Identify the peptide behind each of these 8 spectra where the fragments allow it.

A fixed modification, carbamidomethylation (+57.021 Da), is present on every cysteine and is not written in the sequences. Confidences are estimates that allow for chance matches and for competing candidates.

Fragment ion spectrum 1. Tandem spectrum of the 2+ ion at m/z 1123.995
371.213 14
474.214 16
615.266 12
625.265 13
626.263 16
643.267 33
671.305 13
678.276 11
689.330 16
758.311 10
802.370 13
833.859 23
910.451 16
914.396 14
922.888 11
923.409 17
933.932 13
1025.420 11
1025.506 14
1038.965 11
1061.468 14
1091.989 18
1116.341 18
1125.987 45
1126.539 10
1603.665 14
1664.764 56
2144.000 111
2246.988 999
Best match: none found
Neutral mass: 2245.975 Da

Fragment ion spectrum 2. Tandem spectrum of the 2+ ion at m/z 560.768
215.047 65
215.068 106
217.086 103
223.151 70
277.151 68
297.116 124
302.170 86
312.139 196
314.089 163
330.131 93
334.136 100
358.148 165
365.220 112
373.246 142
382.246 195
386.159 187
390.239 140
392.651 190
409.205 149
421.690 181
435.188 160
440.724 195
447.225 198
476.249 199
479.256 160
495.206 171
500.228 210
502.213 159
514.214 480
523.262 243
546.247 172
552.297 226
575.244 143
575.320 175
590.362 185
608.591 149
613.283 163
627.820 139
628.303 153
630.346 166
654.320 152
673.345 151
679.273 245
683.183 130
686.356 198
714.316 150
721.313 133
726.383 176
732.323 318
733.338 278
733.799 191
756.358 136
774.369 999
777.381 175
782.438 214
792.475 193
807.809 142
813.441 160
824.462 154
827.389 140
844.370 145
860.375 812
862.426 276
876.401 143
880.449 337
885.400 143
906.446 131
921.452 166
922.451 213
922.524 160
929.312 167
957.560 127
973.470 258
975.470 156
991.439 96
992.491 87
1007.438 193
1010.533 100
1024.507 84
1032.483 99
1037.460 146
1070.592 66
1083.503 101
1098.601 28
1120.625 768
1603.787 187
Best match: no confident match
Neutral mass: 1119.521 Da

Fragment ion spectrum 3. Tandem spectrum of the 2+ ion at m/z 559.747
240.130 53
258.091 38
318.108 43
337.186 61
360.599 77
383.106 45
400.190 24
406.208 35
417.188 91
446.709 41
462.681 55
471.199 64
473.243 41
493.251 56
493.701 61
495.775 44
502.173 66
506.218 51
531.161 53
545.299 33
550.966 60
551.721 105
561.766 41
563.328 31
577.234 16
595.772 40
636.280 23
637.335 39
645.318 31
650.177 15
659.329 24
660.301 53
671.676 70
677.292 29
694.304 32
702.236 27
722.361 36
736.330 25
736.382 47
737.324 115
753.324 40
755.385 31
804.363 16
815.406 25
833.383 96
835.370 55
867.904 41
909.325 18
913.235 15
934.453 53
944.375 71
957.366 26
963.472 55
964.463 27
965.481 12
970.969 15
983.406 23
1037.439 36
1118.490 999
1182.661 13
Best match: no reliable match
Neutral mass: 1117.479 Da

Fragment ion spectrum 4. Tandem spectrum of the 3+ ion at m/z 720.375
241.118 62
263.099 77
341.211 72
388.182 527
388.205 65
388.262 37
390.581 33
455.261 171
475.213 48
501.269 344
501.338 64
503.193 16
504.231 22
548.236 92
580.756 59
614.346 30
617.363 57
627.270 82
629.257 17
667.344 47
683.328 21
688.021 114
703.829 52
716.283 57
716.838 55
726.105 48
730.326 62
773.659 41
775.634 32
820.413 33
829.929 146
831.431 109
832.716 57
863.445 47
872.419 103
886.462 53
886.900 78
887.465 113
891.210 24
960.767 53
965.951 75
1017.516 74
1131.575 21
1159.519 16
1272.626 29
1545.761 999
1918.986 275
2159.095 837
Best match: unknown
Neutral mass: 2158.103 Da

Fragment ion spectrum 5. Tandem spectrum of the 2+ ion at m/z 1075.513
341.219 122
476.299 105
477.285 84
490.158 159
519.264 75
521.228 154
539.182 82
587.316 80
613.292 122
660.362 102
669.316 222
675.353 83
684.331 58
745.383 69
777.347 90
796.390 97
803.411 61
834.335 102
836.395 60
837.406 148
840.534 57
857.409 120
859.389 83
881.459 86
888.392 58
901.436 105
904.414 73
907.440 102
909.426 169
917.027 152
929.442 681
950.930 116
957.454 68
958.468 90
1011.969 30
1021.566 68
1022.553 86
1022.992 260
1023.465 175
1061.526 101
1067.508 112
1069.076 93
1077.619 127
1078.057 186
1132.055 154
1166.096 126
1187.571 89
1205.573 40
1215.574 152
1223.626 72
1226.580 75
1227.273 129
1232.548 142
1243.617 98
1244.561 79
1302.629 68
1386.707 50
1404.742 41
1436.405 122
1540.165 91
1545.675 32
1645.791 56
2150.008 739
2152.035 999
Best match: not identified
Neutral mass: 2149.011 Da

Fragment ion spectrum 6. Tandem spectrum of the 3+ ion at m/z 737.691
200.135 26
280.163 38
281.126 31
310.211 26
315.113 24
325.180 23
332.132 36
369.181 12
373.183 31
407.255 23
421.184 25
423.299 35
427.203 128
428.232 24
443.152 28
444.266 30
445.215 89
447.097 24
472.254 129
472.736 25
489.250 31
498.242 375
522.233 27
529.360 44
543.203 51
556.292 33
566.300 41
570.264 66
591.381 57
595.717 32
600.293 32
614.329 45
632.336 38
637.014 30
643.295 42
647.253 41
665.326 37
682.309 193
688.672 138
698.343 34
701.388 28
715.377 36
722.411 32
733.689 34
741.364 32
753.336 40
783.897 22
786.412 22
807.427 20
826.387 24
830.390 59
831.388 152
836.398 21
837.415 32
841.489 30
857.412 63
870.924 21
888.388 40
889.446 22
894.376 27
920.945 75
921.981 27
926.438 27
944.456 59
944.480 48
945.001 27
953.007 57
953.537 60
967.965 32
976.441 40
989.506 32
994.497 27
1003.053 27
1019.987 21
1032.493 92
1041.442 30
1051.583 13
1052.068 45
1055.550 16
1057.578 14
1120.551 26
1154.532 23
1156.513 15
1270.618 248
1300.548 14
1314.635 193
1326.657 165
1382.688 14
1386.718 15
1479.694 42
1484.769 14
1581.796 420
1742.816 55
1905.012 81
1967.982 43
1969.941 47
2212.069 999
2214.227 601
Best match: not identified
Neutral mass: 2210.051 Da

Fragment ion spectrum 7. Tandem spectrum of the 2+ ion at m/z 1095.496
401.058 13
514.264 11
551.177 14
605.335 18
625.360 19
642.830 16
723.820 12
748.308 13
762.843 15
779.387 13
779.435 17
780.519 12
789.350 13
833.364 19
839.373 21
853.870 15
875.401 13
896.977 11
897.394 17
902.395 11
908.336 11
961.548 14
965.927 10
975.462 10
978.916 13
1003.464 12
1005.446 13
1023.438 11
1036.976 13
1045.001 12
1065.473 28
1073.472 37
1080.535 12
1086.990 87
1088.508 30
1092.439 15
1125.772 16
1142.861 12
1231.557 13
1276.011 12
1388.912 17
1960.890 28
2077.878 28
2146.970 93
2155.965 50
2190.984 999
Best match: unidentified
Neutral mass: 2188.977 Da

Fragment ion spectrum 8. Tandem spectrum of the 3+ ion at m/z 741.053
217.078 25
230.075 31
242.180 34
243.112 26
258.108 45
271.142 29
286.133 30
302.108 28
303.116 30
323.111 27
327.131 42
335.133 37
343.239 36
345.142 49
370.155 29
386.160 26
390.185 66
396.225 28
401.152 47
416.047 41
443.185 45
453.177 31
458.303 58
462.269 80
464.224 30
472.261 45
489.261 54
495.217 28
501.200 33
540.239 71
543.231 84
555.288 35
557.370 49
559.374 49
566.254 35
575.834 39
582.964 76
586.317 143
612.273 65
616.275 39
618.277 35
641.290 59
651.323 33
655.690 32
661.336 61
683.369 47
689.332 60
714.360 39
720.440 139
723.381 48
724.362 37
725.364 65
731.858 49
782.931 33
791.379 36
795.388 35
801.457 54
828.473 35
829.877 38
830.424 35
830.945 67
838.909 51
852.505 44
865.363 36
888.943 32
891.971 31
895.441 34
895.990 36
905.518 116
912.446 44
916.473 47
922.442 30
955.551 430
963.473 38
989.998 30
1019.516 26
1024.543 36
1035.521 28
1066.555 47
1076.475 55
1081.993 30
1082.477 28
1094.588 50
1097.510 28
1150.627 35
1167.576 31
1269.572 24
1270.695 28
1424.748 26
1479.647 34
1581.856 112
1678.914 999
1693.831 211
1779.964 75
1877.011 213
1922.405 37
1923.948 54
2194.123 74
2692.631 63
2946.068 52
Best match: not identified
Neutral mass: 2220.137 Da

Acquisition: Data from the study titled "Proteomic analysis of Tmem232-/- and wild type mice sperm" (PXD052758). The sample was taken from Mus musculus. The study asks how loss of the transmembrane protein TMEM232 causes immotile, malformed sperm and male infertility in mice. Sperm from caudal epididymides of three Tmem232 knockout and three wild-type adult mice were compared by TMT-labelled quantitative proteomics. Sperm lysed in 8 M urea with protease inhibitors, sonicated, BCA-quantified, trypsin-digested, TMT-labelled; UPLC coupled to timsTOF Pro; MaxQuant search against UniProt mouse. The digest was prepared with trypsin. MS used: timsTOF Pro. Processing: isotope clusters collapsed and converted to charge 1; other peaks left as measured.